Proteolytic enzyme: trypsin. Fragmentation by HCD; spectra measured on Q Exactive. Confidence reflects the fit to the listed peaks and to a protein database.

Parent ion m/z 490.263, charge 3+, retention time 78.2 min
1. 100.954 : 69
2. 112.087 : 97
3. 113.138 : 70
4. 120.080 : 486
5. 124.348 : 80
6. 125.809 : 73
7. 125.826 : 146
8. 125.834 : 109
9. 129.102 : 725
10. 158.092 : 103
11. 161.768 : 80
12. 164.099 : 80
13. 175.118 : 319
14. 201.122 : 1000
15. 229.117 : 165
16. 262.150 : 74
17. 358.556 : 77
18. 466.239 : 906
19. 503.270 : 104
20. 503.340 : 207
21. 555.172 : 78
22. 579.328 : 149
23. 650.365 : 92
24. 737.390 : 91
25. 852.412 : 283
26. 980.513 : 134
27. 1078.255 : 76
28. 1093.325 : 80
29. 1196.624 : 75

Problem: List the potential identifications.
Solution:
1. DLLFKDSAIGFSR	almost certain, 99%

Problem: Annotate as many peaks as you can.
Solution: {"a2": 201.122, "y4": 466.239, "immonium F": 120.080, "y1": 175.118, "y8": 852.412, "b2": 229.117, "y5": 579.328, "y9": 980.513, "y1-NH3": 158.092, "immonium R-NH3": 112.087, "y6": 650.365, "y7": 737.390, "y2": 262.150}